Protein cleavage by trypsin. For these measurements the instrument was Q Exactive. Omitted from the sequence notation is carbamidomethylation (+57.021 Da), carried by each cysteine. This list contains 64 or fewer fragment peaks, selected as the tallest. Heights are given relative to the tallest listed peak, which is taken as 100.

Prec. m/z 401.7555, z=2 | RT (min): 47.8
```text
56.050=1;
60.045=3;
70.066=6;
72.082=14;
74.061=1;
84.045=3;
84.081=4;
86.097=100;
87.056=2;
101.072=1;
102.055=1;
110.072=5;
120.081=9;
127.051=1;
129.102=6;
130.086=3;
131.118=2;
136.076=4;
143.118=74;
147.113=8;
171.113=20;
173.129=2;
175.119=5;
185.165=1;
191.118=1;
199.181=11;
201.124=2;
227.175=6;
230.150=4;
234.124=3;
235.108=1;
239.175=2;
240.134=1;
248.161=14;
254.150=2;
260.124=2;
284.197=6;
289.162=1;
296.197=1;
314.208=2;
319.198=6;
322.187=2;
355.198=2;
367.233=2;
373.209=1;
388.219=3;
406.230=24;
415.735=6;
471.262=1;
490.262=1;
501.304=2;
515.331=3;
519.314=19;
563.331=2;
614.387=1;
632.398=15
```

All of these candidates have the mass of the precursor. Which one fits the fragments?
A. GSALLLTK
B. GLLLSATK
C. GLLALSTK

B = GLLLSATK.

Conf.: 99%
Labelled peaks: 147.11 -> y1, 248.16 -> y2, 319.20 -> y3, 406.23 -> y4, 519.31 -> y5, 632.40 -> y6, 171.11 -> b2, 284.20 -> b3, 129.10 -> y1-18, 130.09 -> y1-17, 230.15 -> y2-18, 388.22 -> y4-18, 501.30 -> y5-18, 614.39 -> y6-18, 143.12 -> a2, 173.13 -> internal LS-28, 199.18 -> internal LL-28, 201.12 -> internal LS, 227.18 -> internal LL, 260.12 -> internal SAT, 296.20 -> internal LLS-18, 314.21 -> internal LLS, 373.21 -> internal LSAT, 60.05 -> S immonium, 74.06 -> T immonium, 84.08 -> K-17 immonium, 86.10 -> L/I immonium